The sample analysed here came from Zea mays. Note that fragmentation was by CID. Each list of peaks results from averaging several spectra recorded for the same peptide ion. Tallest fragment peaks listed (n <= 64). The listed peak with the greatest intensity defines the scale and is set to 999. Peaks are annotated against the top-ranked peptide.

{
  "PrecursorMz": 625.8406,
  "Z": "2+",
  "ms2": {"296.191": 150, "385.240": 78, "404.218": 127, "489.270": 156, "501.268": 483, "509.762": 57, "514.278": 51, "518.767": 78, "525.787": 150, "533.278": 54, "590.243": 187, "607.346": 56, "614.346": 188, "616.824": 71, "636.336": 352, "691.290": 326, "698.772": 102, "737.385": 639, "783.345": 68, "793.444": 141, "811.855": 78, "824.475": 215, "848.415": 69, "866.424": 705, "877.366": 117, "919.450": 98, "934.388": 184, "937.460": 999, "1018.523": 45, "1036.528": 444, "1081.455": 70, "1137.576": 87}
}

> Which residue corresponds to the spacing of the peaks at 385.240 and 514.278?
Observed 129.038, residue mass 129.043, matched to glutamate (E).

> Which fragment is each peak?
- y4, 489.270
- y5 +F, 636.336
- y6 +T, 737.385
- y7 +E, 866.424
- y8 +A, 937.460
- y9 +V, 1036.528
- y9^2+, 518.767
- y10 +T, 1137.576
- b4, 385.240
- b5 +E, 514.278
- y7-H2O, 848.415
- y8-H2O, 919.450
- y9-H2O, 1018.523
- y9-H2O^2+, 509.762
- b3-H2O, 296.191
- p-H2O^2+, 616.824

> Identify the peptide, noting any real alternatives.
LTVAETFSNLR
Confidence: almost certain